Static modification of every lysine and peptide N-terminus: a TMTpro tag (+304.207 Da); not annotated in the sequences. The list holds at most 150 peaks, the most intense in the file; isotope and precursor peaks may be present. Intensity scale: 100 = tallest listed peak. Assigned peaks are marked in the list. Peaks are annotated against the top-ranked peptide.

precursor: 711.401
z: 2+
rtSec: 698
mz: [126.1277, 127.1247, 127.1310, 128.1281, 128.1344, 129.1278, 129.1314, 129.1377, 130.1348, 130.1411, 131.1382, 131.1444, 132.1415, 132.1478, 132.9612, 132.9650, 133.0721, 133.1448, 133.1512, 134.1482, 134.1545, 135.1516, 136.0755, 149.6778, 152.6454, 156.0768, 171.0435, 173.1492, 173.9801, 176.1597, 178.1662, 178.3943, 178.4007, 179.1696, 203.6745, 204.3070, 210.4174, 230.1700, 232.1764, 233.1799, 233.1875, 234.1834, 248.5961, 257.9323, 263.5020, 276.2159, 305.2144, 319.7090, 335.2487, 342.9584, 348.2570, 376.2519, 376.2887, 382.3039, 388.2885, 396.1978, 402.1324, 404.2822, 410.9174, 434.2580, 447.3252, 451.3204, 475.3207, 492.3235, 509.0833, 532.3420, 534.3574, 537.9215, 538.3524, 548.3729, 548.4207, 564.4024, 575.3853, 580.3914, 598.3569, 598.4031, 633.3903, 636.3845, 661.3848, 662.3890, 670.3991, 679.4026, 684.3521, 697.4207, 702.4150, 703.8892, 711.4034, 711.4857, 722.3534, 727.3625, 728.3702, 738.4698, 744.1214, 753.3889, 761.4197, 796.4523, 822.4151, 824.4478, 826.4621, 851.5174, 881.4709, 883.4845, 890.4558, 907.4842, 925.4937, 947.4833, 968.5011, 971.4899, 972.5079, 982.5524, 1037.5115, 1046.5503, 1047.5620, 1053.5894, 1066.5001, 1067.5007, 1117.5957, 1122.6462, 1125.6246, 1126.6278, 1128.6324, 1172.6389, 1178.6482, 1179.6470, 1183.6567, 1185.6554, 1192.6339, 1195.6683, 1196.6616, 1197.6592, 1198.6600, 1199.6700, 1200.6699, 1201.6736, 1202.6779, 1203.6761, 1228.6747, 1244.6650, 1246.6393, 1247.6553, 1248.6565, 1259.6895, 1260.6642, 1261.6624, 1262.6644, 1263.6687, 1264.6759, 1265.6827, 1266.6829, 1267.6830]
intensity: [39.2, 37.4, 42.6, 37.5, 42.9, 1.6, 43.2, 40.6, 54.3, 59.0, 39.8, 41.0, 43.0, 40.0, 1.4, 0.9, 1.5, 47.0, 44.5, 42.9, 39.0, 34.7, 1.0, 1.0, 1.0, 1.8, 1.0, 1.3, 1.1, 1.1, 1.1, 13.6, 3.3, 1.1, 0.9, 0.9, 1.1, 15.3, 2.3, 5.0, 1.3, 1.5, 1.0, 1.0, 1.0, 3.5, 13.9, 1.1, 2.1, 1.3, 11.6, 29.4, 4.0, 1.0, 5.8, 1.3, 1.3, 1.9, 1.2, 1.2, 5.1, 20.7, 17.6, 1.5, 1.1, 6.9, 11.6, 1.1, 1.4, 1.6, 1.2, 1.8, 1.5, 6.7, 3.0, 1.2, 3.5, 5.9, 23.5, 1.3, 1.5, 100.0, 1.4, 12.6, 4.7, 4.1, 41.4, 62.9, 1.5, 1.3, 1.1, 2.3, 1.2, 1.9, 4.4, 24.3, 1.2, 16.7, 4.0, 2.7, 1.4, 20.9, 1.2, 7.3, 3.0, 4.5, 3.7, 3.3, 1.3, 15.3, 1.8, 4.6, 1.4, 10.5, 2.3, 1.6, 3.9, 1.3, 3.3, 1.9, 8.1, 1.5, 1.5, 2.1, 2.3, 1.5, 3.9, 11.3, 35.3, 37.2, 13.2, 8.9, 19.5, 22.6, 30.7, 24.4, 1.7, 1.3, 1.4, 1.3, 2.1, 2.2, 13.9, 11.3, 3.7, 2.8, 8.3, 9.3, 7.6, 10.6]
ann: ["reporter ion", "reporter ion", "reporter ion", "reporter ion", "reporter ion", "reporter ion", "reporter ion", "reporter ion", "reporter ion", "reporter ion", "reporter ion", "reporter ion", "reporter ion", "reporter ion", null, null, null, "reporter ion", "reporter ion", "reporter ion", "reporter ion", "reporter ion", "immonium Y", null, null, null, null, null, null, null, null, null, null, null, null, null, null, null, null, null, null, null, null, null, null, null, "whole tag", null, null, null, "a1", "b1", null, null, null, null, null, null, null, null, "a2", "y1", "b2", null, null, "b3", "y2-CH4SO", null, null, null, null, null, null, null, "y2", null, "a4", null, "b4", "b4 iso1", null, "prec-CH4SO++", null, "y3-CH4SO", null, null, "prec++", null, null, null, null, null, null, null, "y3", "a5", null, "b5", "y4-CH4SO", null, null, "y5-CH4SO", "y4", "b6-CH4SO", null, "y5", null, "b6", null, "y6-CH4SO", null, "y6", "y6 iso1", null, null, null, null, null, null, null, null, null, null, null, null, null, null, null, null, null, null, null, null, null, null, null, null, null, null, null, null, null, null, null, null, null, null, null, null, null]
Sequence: AVGEYM(+15.99)K (0.99)
Modifications: oxidation on M6
Share of listed intensity explained: 69%
Bond coverage: 6 of 6
Source protein: Signal recognition particle subunit SEC65 (SEC65, P29478)
Species: Saccharomyces cerevisiae
Observed mass: 1420.787 Da
Order taken from the database: none

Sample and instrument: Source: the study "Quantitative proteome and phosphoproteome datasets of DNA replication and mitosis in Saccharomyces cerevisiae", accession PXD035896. Sample from Saccharomyces cerevisiae. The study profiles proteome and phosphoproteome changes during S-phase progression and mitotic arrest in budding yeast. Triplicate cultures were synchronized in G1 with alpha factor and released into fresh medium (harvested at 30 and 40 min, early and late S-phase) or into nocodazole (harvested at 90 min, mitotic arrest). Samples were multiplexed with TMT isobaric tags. Sample conditions: strain: W303; material: cells; genotype: wild type; medium: YEPD (yeast extract, peptone, glucose); method: TMT isobaric labelling. The protease used was trypsin. The peptide ions were fragmented by HCD.